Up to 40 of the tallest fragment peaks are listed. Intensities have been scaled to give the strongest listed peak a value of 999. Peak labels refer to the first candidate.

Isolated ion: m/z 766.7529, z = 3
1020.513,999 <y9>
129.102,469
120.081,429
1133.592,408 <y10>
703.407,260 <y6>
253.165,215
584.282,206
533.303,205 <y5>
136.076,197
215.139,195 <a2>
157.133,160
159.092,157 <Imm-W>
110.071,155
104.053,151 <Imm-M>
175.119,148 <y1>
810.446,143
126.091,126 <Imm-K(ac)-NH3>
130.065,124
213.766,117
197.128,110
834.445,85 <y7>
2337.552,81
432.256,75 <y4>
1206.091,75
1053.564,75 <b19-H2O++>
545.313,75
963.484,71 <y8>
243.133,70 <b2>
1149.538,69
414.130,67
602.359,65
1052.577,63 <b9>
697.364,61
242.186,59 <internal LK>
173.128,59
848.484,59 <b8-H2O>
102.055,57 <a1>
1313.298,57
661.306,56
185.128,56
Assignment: EILLKGPDWILGEMK[+42.0106]TSGLR (very strong)
Mods: acetylation on K15 | Mass error: -3.7 ppm | Matched intensity: 52% | Taxon: Mus musculus | Measured neutral mass: 2297.237 Da

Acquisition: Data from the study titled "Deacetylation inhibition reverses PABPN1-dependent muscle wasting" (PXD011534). Sample origin: Mus musculus. Sample conditions: genotype: PABPN1 knockdown (shRNA); extract: acetyl-lysine peptide enrichment. Enzyme: trypsin. Instrument | Q Exactive.